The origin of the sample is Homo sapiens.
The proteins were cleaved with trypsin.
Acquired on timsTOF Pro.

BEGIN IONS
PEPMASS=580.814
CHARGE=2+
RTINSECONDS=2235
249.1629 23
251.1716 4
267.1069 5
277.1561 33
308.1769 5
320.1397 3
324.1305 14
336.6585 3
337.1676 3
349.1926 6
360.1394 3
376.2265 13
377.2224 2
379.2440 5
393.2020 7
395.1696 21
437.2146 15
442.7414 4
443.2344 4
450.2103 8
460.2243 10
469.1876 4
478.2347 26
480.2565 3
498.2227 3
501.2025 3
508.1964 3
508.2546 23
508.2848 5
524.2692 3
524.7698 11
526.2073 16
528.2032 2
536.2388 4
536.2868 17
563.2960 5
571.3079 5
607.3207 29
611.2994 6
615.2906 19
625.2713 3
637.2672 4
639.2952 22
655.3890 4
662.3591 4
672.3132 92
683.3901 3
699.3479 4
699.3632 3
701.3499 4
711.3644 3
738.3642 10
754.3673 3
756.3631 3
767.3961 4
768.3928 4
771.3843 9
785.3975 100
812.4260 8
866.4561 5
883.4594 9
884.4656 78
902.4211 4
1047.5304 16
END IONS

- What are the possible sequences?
  LYVLGHEAMK (firm)

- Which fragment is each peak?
  a2 at 249.1629, int HE at 267.1069, b2 at 277.1561, int GHE at 324.1305, y6²⁺ at 336.6585, y3 at 349.1926, b3 at 376.2265, y7²⁺ at 393.2020, int GHEA at 395.1696, int LGHE at 437.2146, y8²⁺ at 442.7414, y4-H2O at 460.2243, int HEAM at 469.1876, y4 at 478.2347, y9²⁺ at 524.2692, y5 at 615.2906, a6 at 655.3890, y6 at 672.3132, b6 at 683.3901, y7-H2O at 767.3961, y7 at 785.3975, b7 at 812.4260, y8-H2O at 866.4561, b8 at 883.4594, y8 at 884.4656, y9 at 1047.5304

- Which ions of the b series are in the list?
  b2, b3, b6, b7 and b8.